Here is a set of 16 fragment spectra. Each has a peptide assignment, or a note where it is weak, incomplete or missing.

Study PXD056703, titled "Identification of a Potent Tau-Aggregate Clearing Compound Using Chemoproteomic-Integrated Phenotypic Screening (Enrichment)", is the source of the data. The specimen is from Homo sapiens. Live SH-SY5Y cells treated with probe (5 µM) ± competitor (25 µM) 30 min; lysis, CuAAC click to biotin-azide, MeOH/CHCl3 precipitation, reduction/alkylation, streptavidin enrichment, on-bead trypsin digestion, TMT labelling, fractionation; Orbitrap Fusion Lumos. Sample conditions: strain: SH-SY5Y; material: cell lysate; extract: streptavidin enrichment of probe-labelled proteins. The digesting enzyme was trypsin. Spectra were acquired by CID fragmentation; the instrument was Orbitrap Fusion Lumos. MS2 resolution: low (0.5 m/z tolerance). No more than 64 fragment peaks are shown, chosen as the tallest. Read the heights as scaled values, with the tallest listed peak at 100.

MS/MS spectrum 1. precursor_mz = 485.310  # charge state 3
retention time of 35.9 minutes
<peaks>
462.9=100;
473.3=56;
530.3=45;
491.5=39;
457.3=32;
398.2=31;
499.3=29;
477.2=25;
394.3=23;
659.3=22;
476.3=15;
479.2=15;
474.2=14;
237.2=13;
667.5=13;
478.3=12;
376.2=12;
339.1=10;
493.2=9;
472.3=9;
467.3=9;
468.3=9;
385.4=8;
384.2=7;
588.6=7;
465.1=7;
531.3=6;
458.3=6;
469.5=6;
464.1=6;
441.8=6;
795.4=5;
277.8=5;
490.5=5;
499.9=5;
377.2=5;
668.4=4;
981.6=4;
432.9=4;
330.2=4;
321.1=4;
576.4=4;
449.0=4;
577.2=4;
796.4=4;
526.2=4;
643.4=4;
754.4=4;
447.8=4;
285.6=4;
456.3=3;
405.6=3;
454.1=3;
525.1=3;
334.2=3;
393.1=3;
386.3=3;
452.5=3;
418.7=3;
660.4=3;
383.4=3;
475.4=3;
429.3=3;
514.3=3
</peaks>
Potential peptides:
* [TMT6plex]-QPVLVSQPK[TMT6plex], strong
Cleavages seen: 3 of 8; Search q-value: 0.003
Peaks accounted for: y2 at 473.3, b7++ at 491.5, y5++ at 394.3, y2 isotope at 474.2, y2++ at 237.2, b4 at 667.5, y1 at 376.2, y5-H2O++ at 385.4, b4 isotope at 668.4, a1 at 330.2, a3 at 526.2, y2-NH3 at 456.3

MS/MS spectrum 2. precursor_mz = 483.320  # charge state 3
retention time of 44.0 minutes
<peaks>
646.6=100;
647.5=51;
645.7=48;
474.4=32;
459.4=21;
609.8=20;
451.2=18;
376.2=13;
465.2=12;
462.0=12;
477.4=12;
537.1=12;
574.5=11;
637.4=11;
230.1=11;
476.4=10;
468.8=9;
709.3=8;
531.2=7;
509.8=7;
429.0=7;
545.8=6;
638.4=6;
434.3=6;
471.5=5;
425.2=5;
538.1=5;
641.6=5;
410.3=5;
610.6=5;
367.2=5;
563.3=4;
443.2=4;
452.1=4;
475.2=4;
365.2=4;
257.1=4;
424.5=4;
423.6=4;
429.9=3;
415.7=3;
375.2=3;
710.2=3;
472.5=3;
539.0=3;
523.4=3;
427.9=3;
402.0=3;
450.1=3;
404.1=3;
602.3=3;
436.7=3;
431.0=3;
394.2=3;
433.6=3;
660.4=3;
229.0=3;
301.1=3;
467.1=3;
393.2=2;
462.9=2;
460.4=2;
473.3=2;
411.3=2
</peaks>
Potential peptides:
* [TMT6plex]-ATEALK[TMT6plex]K[TMT6plex], strong
Cleavages seen: 4 of 6; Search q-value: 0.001
Peaks accounted for: y4++ at 459.4, y1 at 376.2, prec-H2O+++ at 477.4, b6++ at 537.1, y6++ at 574.5, b3 at 531.2, b4 at 602.3

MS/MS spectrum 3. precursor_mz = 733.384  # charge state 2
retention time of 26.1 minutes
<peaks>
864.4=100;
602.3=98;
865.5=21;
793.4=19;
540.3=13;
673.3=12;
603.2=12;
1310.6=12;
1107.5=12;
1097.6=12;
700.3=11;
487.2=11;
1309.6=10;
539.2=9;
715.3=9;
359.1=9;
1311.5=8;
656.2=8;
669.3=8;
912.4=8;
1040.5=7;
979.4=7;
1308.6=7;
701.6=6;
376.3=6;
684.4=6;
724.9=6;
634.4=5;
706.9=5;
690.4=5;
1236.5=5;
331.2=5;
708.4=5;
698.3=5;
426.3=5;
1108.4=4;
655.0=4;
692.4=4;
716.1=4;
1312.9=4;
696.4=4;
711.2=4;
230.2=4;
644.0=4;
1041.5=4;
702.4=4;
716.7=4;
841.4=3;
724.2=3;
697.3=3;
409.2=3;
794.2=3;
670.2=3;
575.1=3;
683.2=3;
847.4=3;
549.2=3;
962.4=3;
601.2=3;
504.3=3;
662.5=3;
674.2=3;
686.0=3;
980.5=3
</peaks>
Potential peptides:
* [TMT6plex]-EQDAPAAQGPPR, very strong
Cleavages seen: 9 of 11; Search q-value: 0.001
Peaks accounted for: y9 at 864.4, b3 at 602.3, y9 isotope at 865.5, y8 at 793.4, b4 at 673.3, b3 isotope at 603.2, y11 at 1107.5, b9 at 1097.6, b2 at 487.2, b1 at 359.1, b7 at 912.4, b8 at 1040.5, y10 at 979.4, a1 at 331.2, y4 at 426.3, y11 isotope at 1108.4, y7 at 696.4, b8 isotope at 1041.5, b6 at 841.4, y4-NH3 at 409.2, y8 isotope at 794.2, y9-NH3 at 847.4, y10-NH3 at 962.4, b4 isotope at 674.2, y10 isotope at 980.5

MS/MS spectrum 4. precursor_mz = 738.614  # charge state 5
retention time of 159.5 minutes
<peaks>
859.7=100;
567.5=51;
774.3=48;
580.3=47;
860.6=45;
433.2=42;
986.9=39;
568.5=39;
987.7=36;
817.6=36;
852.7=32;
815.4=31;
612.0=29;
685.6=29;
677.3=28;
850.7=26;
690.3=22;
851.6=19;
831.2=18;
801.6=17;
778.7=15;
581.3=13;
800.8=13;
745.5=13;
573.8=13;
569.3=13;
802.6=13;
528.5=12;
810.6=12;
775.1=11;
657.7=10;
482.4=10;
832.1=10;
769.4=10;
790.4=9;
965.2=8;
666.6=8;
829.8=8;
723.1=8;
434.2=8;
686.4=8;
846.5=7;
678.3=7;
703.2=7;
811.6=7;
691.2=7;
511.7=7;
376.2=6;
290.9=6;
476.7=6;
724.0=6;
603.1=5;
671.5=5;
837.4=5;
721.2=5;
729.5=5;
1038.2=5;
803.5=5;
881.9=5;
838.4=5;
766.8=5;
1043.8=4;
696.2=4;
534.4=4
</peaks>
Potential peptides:
* [TMT6plex]-K[TMT6plex]VDSSVLGSLSSVPLTGFSFSPGNSSLFGK[TMT6plex], very strong
Cleavages seen: 11 of 29; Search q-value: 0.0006
Peaks accounted for: b13++ at 859.7, y3 at 580.3, y2 at 433.2, y17++ at 986.9, y10++ at 612.0, y11++ at 685.6, y14++ at 831.2, b3 at 801.6, y3 isotope at 581.3, b9++ at 666.6, b10++ at 723.1, y1 at 376.2, y3++ at 290.9, b17++ at 1043.8

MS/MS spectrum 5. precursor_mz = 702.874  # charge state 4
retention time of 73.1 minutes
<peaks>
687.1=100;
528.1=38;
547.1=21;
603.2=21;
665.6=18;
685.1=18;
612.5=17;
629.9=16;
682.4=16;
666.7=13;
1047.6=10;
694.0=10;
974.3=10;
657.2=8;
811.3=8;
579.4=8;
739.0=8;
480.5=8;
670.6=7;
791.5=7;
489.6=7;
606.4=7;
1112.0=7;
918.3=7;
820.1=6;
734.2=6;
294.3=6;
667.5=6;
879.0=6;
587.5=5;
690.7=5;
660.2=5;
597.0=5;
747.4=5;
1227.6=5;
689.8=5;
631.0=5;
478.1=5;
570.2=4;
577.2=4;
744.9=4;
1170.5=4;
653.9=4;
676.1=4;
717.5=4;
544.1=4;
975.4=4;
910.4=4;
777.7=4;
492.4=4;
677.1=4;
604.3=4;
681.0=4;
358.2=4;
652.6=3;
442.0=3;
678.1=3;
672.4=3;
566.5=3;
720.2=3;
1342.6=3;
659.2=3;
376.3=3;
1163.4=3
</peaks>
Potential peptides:
* [TMT6plex]-K[TMT6plex]PVVTFQAHDGPVYSM[Oxidation]VSTDR, very strong
Cleavages seen: 10 of 20; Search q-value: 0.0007
Peaks accounted for: b10+++ at 528.1, b11+++ at 547.1, b8++ at 665.6, b13+++ at 612.5, b7++ at 629.9, y8 at 974.3, y7 at 811.3, b10++ at 791.5, b13++ at 918.3, b11++ at 820.1, b1 at 587.5, y11 at 1227.6, y4 at 478.1, y5 at 577.2, y10 at 1170.5, y8 isotope at 975.4, y12 at 1342.6

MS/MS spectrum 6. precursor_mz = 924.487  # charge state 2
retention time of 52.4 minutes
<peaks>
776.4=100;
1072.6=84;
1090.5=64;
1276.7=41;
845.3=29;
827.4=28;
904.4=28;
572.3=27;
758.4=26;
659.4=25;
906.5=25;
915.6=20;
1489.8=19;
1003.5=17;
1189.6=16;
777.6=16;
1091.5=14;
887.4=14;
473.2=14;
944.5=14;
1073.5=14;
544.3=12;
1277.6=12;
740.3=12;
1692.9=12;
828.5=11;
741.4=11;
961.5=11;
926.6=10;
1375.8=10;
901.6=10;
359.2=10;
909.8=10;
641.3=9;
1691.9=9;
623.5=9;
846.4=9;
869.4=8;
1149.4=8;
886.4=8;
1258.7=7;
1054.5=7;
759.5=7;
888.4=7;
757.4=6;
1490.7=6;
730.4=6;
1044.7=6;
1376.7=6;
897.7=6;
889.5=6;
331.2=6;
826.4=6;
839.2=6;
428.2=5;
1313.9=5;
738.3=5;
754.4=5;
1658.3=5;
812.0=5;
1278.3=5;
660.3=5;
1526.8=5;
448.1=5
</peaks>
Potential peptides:
* [TMT6plex]-ENVSVSVQPGSSSVSR, very strong
Cleavages seen: 9 of 15; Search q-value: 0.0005
Peaks accounted for: y8 at 776.4, b8 at 1072.6, y11 at 1090.5, y13 at 1276.7, b6 at 845.3, b6-H2O at 827.4, y9 at 904.4, b3 at 572.3, b5 at 758.4, b4 at 659.4, prec-H2O++ at 915.6, y15 at 1489.8, y10 at 1003.5, y12 at 1189.6, y11 isotope at 1091.5, y9-NH3 at 887.4, b2 at 473.2, b7 at 944.5, a3 at 544.3, y13 isotope at 1277.6, b5-H2O at 740.3, b7-H2O at 926.6, y14 at 1375.8, b1 at 359.2, b4-H2O at 641.3, b6 isotope at 846.4, y9-H2O at 886.4, y13-H2O at 1258.7, b8-H2O at 1054.5, b5 isotope at 759.5, y9-NH3 isotope at 888.4, y15 isotope at 1490.7, a5 at 730.4, y14 isotope at 1376.7, a1 at 331.2, b4 isotope at 660.3, y4 at 448.1

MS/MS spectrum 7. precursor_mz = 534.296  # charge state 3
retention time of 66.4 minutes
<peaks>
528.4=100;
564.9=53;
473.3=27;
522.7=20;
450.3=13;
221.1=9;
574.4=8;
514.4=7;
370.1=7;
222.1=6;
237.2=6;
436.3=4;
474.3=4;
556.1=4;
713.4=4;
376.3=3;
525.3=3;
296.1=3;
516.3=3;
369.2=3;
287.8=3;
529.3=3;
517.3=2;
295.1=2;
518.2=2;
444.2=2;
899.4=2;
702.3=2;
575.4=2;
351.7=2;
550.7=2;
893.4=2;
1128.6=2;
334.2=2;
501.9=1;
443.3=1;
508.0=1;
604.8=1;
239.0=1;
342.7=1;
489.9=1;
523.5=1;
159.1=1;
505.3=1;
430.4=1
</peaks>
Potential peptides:
* [TMT6plex]-EAPEGWQTPK[TMT6plex], very strong
Cleavages seen: 5 of 9; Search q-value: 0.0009
Peaks accounted for: prec-H2O+++ at 528.4, b8++ at 564.9, y2 or y6++ at 473.3, b6++ at 450.3, y3 at 574.4, b7++ at 514.4, y2++ at 237.2, b5 at 713.4, y1 at 376.3, y3++ at 287.8, b6 at 899.4, y3 isotope at 575.4, b8 at 1128.6

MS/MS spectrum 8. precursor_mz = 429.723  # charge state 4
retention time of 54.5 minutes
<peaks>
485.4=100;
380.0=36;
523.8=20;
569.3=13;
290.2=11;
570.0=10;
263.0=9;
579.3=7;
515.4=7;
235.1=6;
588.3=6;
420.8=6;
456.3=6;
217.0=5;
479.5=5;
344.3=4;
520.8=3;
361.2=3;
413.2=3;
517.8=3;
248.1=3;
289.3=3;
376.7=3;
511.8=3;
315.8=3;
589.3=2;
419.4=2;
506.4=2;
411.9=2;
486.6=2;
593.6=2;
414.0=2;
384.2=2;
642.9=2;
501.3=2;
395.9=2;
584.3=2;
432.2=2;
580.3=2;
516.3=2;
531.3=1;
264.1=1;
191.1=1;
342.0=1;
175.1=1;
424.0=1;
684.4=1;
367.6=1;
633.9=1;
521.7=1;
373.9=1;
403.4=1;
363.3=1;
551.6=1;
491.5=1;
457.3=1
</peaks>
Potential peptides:
* [TMT6plex]-FDSPESHVGVAWR, very strong
Cleavages seen: 6 of 12; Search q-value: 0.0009
Peaks accounted for: y10+++ at 380.0, y10++ at 569.3, b3++ at 290.2, b3 at 579.3, b7++ at 515.4, y5 at 588.3, y8++ at 456.3, y9++ at 520.8, y2 at 361.2, y5 isotope at 589.3, b3 isotope at 580.3

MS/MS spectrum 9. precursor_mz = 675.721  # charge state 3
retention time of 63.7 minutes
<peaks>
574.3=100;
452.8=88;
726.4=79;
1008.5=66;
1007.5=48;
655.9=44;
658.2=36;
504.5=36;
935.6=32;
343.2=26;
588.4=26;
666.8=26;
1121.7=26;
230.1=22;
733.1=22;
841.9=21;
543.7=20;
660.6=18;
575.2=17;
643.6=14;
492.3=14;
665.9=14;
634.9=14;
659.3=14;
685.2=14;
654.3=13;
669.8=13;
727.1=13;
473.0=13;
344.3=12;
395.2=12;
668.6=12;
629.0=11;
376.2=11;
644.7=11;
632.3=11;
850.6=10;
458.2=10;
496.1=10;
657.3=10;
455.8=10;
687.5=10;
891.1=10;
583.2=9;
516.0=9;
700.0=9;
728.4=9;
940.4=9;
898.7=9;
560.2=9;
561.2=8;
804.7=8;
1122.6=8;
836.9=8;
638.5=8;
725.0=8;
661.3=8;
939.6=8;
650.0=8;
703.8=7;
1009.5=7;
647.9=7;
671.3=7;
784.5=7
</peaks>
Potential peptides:
* [TMT6plex]-SK[TMT6plex]DDSPSYLPTK[TMT6plex], very strong
Cleavages seen: 6 of 11; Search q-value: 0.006
Peaks accounted for: y3 at 574.3, b4++ at 452.8, b9++ at 726.4, b7++ at 588.4, y8 at 1121.7, y3 isotope at 575.2, b3++ at 395.2, y1 at 376.2, y5 at 850.6, y4 at 687.5, y8 isotope at 1122.6

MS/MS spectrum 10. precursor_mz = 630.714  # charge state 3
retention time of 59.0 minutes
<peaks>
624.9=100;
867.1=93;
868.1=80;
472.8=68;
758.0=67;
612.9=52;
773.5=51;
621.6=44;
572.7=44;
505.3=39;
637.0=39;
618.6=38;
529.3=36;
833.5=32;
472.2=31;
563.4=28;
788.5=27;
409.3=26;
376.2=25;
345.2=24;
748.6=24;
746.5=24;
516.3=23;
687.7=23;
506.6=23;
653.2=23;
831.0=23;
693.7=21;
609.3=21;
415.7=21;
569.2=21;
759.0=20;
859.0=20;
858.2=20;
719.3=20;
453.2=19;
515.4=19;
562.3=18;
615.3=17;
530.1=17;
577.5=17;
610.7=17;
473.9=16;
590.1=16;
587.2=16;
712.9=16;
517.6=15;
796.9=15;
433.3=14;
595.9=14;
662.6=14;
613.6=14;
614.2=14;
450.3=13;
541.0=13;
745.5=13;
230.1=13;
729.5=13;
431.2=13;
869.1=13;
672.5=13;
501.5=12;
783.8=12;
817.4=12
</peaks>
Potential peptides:
* [TMT6plex]-DK[TMT6plex]QNISQLEK[TMT6plex], very strong
Cleavages seen: 7 of 9; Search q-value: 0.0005
Peaks accounted for: prec-H2O+++ at 624.9, b4++ at 472.8, b9++ at 758.0, y9++ at 773.5, b6++ at 572.7, y2 at 505.3, b7++ at 637.0, y3 at 618.6, b5++ at 529.3, y5 at 833.5, y1 at 376.2, b1 at 345.2, y4 at 746.5, b8++ at 693.7

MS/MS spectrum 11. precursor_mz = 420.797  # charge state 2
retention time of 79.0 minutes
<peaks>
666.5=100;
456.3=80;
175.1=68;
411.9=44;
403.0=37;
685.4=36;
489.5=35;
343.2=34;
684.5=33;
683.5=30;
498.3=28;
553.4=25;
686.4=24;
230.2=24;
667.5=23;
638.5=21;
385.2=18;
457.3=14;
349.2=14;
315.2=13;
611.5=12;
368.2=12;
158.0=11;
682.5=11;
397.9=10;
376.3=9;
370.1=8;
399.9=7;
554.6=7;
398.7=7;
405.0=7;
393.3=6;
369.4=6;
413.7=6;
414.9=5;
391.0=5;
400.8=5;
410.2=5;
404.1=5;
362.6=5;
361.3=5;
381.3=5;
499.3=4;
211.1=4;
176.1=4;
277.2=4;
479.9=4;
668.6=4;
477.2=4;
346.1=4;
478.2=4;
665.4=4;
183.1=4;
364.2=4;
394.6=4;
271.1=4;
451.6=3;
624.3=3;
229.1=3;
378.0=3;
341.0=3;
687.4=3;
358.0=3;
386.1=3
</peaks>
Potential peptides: no confident match

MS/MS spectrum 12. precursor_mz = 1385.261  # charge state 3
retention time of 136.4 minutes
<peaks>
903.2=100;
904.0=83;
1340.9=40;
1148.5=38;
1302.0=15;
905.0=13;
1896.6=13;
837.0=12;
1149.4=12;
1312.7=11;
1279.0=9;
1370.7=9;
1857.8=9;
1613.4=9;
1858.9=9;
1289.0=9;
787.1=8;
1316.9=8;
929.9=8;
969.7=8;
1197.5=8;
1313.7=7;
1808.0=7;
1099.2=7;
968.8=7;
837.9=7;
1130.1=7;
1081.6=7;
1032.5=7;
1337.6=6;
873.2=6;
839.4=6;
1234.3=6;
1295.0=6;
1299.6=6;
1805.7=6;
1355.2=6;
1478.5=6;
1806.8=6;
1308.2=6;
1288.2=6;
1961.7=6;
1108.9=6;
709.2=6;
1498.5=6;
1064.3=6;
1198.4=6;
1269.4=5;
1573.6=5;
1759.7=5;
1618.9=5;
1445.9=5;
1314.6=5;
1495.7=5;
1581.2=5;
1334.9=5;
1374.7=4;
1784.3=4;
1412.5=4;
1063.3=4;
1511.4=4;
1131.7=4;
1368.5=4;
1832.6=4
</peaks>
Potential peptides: not identified

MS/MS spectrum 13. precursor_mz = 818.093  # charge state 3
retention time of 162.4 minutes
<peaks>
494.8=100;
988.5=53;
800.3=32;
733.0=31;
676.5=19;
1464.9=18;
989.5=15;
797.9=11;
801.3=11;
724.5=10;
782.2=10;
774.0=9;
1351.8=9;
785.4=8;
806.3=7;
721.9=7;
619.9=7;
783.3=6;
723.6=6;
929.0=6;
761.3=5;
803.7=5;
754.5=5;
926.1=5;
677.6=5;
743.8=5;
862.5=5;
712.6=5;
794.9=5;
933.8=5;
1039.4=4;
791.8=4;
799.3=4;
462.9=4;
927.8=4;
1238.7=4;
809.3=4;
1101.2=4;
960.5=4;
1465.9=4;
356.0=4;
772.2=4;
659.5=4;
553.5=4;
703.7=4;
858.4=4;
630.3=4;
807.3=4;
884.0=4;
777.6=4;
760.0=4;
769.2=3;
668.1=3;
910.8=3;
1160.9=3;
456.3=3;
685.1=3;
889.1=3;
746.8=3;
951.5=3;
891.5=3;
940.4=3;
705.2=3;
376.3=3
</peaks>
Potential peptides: unassigned

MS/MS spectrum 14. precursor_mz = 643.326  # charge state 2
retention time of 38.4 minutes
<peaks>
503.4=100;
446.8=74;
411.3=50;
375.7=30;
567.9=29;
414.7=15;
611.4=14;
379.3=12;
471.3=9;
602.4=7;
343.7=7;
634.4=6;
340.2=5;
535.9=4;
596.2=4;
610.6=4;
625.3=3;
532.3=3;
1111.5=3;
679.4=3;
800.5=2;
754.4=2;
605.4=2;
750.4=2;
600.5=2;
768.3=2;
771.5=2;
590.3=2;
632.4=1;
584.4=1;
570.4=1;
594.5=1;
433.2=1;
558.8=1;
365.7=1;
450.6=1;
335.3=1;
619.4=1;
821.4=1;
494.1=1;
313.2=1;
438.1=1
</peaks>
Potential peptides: unassigned

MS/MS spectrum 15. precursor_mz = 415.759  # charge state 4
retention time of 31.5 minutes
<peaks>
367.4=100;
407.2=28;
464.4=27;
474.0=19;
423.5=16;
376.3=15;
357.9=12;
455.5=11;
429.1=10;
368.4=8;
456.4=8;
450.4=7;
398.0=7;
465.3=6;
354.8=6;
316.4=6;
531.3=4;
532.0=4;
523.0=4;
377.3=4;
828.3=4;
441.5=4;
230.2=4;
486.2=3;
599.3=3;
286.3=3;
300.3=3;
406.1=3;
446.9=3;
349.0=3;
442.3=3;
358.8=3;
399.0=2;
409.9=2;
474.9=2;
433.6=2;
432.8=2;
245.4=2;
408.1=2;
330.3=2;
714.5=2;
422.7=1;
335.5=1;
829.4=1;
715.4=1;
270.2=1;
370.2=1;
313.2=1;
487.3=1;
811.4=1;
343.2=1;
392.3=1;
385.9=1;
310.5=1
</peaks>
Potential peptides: unknown

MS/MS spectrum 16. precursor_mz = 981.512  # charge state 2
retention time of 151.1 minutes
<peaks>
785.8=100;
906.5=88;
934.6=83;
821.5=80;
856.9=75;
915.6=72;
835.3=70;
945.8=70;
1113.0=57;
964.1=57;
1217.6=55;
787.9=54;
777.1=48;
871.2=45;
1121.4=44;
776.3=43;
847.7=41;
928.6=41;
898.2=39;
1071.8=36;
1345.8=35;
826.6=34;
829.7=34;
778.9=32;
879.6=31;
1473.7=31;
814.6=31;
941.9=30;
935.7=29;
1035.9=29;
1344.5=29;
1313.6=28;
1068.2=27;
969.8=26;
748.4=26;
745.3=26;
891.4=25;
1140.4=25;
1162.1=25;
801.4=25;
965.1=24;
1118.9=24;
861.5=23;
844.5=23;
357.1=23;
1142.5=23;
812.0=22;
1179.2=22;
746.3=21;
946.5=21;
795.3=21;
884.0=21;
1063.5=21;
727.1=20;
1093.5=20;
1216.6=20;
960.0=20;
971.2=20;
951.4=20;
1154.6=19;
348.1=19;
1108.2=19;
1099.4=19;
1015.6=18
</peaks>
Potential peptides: unidentified